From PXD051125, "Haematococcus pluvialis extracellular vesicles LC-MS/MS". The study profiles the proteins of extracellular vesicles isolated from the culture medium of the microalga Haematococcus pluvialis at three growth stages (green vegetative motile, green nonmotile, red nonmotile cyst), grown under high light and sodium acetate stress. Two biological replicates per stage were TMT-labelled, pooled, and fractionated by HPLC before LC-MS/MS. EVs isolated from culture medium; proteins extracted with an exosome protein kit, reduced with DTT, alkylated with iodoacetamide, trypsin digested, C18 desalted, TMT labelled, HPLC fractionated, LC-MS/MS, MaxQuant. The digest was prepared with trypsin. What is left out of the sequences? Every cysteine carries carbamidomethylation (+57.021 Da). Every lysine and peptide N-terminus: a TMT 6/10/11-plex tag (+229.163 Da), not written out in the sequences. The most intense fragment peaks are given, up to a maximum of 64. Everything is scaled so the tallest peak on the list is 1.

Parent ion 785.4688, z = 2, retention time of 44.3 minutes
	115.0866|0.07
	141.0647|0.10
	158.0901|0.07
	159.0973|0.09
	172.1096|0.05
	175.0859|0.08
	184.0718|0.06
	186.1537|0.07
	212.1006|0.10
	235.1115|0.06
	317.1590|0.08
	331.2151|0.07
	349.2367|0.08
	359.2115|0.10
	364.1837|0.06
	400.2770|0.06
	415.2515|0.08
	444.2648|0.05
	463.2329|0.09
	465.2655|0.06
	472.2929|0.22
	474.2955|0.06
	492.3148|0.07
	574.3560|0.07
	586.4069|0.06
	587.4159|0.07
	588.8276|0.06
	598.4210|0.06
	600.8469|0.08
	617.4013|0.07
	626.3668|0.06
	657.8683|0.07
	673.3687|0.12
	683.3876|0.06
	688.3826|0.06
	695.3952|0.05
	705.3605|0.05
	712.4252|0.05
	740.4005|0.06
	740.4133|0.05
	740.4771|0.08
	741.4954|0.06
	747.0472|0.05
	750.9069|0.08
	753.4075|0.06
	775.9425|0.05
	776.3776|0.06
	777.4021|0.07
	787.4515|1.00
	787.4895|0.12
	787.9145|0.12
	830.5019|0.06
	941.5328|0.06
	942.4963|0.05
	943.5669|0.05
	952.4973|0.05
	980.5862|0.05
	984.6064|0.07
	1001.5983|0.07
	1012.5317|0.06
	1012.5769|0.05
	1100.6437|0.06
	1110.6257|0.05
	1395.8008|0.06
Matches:
1. ELPGGGPFPLK	90%
Modifications: only the fixed ones; Elemental formula: C69[13C]8H122N14[15N]2O18; Mass error: -6.5 ppm; Matched intensity: 12%; Cleavages seen: 7 of 10; Protein: Uncharacterized protein (HaLaN_21912, A0A699ZPJ8); Location: 19-29; Residues the ladder does not order: P7-F8, P9-K11
Peak assignments: {"a1": 331.2151, "b1": 359.2115, "b2": 472.2929, "y3": 586.4069, "b4": 626.3668, "b5": 683.3876, "b6": 740.4133, "y8": 1001.5983}